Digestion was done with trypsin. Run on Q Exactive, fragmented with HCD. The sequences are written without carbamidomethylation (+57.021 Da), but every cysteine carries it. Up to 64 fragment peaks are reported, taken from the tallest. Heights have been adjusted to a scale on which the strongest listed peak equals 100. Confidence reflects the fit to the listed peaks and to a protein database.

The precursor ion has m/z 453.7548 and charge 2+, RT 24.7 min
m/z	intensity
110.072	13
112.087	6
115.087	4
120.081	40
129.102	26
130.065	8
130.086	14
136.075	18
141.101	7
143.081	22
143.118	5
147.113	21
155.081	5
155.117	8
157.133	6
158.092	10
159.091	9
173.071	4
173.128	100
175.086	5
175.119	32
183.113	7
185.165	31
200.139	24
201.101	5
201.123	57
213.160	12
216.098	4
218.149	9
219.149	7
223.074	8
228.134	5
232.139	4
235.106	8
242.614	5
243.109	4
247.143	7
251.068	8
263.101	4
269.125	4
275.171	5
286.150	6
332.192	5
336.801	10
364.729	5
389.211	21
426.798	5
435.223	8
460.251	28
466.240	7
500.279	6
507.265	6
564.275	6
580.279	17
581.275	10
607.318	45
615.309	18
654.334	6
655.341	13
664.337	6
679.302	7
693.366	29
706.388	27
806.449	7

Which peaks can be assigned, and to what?
120.081 (imm. F), 129.102 (y_1-H2O+), 130.086 (y_1-NH3+), 147.113 (y_1+), 173.128 (a_2+), 183.113 (b_2-H2O+), 185.165 (internal LV-CO), 200.139 (y_2-H2O+), 201.123 (b_2+), 213.160 (internal LV), 218.149 (y_2+), 219.149 (internal VF-CO), 243.109 (internal AGGG), 247.143 (internal VF), 275.171 (y_3+), 332.192 (y_4+), 389.211 (y_5+), 460.251 (y_6+), 607.318 (y_7+), 706.388 (y_8+)

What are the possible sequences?
1. SLVFAGGGAK (0.99)

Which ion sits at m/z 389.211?
The peak at m/z 389.211 comes from y_5+, that is, the last 5 residues (GGGAK), charge 1+.